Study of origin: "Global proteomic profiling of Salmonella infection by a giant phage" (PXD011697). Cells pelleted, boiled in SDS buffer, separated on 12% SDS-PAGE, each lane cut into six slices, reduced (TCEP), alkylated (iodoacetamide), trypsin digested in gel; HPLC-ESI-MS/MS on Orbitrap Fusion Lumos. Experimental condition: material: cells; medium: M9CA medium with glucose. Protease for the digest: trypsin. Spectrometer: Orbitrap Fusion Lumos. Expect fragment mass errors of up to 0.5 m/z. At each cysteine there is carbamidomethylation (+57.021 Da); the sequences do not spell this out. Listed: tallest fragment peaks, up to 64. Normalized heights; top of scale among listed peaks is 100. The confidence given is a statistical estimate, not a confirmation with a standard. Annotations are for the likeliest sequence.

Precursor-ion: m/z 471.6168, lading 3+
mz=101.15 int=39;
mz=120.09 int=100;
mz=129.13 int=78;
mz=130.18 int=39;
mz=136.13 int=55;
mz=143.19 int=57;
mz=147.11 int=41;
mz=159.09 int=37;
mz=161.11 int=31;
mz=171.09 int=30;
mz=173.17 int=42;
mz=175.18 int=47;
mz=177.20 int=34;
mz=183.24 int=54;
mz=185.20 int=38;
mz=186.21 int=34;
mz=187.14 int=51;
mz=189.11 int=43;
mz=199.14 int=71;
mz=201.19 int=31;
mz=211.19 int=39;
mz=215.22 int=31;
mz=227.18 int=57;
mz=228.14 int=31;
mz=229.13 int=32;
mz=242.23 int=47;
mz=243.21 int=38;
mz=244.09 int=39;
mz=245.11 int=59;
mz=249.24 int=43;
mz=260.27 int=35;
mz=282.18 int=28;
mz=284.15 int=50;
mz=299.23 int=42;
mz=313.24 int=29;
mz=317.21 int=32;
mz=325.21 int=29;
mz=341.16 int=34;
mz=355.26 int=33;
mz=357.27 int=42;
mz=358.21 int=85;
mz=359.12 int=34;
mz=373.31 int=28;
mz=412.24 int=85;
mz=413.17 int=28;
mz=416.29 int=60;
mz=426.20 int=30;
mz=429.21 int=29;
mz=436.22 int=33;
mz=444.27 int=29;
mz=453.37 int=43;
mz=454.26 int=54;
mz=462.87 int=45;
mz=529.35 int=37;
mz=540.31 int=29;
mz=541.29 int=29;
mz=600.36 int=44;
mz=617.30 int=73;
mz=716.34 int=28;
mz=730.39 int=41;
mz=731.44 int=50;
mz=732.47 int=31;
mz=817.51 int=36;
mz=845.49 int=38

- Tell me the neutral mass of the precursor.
  Result 1411.829 Da; calc: (m/z − 1.00728) × 3.

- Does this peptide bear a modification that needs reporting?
  No modifications to list.

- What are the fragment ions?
  147.11: y1 +K
260.27: y2 +L
373.31: y3 +L
617.30: y5 +DE
730.39: y6 +I
817.51: y7 +S
227.18: b2 +IL
412.24: b4 +QG
199.14: a2
355.26: b3 or y3-H2O
413.17: b4 isotope

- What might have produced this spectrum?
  {"ILQGIASIDELLK": "confident"}

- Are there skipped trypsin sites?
  The peptide contains none.

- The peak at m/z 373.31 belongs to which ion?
  Identity of m/z 373.31: y3 - the last 3 residues (LLK), charge 1+.

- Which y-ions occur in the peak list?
  y1, y2, y3, y5, y6 and y7.

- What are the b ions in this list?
  b2 and b4.